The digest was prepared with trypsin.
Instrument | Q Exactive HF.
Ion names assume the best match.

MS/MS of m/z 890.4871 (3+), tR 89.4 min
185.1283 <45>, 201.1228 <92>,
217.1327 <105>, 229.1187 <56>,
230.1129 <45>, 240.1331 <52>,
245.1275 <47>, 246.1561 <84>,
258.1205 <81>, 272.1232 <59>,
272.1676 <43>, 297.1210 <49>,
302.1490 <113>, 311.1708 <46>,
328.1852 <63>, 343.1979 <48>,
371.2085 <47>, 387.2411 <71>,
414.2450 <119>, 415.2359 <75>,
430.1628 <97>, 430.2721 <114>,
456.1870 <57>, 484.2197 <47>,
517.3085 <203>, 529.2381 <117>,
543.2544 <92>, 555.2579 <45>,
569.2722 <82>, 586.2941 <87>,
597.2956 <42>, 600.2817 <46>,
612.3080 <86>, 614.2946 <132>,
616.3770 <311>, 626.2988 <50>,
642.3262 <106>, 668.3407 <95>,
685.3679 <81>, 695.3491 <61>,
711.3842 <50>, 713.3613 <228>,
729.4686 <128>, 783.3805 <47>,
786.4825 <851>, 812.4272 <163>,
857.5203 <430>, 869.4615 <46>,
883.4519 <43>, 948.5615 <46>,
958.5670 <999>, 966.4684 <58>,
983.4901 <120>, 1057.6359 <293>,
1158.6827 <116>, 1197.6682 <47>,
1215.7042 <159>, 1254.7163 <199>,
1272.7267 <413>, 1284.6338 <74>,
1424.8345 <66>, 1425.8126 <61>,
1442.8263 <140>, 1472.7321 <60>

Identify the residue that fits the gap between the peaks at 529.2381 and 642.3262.
Gap of 113.0881 observed, consistent with residue mass 113.0841 for leucine or isoleucine (L/I).

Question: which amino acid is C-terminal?
Residue: arginine (R).

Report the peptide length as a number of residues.
Residue count: 28.

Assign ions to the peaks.
958.5670 -> y(10) | 786.4825 -> y(8) | 857.5203 -> y(9) | 1272.7267 -> y(14) | 616.3770 -> y(6) | 1057.6359 -> y(11) | 713.3613 -> b(7) | 517.3085 -> y(5) | 1254.7163 -> y(14)-H2O | 812.4272 -> b(8) | 1215.7042 -> y(13) | 1442.8263 -> y(16) | 983.4901 -> b(10) | 529.2381 -> b(5) | 1158.6827 -> y(12) | 430.2721 -> y(4) | 302.1490 -> PFG internal | 642.3262 -> b(6) | 217.1327 -> PF-CO internal | 201.1228 -> TV internal | 246.1561 -> y(2) | 685.3679 -> a(7) | 415.2359 -> PFGL internal | 1284.6338 -> b(13) | 1425.8126 -> y(16)-NH3 | 695.3491 -> b(7)-H2O | 272.1232 -> b(3) | 966.4684 -> b(10)-NH3 | 343.1979 -> TAGI internal | 245.1275 -> PF internal | 371.2085 -> WAL internal | 230.1129 -> TAG internal | 185.1283 -> AL internal

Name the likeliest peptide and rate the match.
VGDWALAVGNPFGLGGTVTAGIVSALAR [secure]

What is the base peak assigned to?
m/z 958.5670 is assigned as y(10), that is, the last 10 residues (TAGIVSALAR), charge 1+.

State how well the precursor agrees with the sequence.
theoretical_mz=890.4852; error=+2.2 ppm.